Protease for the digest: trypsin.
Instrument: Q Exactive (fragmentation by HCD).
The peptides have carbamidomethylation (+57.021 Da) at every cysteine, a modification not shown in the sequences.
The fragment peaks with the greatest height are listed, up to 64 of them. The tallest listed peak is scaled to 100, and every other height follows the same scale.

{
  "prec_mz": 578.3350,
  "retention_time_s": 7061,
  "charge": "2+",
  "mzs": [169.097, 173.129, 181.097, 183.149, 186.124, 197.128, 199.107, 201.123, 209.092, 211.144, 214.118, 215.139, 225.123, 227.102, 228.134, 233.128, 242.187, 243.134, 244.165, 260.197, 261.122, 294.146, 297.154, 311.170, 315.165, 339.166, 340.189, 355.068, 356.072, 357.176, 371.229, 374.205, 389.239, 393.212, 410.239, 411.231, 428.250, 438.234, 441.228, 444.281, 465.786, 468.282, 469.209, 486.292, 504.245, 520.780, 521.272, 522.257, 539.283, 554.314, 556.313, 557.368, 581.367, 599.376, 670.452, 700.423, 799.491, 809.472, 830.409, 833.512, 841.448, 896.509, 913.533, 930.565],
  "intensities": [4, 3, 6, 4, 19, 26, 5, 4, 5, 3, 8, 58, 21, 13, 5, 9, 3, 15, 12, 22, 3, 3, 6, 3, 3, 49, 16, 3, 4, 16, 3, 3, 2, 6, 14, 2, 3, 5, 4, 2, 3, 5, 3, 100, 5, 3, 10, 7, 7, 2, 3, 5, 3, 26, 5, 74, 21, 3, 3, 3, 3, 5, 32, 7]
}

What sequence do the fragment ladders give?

The precursor is at m/z 578.3350, its charge is 2+, and its neutral mass is 1154.655 Da.

y ions in order from the C-terminus, measured from water plus a proton (19.018):
y2 260.197: +241.179 = a gap that could be K + L/I
y3 389.239: +129.042 = E
y4 486.292: +97.053 = P
y5 599.376: +113.084 = L/I
y6 700.423: +101.047 = T
y7 799.491: +99.068 = V
y8 913.533: +114.042 = N
Final y -> MH+: 242.13 = a gap that could be E + L/I, or K + N

Take a proton (1.007) as the start and read the b series from the N-terminus:
b2 243.134: +242.127 = a gap that could be E + L/I, or K + N
b3 357.176: +114.042 = N

That gives <242.127>NVTLPE<241.179>; these steps do not settle the rest. Read L as L or I.

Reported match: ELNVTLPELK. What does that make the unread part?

242.127 = EL (calculated 242.127)
241.179 = LK (calculated 241.179)
Total: 1154.655 Da calculated, 1154.655 Da from the precursor.

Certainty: confident, 99%
Fragment assignments:
| m/z | ion |
|---|---|
| 173.129 | int. VT-CO |
| 183.149 | int. LP-CO |
| 186.124 | int. NV-CO |
| 199.107 | int. PE-CO |
| 201.123 | int. VT |
| 209.092 | int. PE-H2O |
| 211.144 | int. LP |
| 214.118 | int. NV |
| 215.139 | a2 |
| 225.123 | b2-H2O |
| 227.102 | int. PE |
| 228.134 | int. LN |
| 242.187 | y2-H2O |
| 243.134 | b2 |
| 260.197 | y2 |
| 297.154 | int. NVT-H2O |
| 315.165 | int. NVT |
| 339.166 | b3-H2O |
| 340.189 | int. LPE |
| 357.176 | b3 |
| 371.229 | y3-H2O |
| 389.239 | y3 |
| 428.250 | int. LNVT |
| 438.234 | b4-H2O |
| 468.282 | y4-H2O |
| 486.292 | y4 |
| 539.283 | b5-H2O |
| 581.367 | y5-H2O |
| 599.376 | y5 |
| 700.423 | y6 |
| 799.491 | y7 |
| 896.509 | y8-NH3 |
| 913.533 | y8 |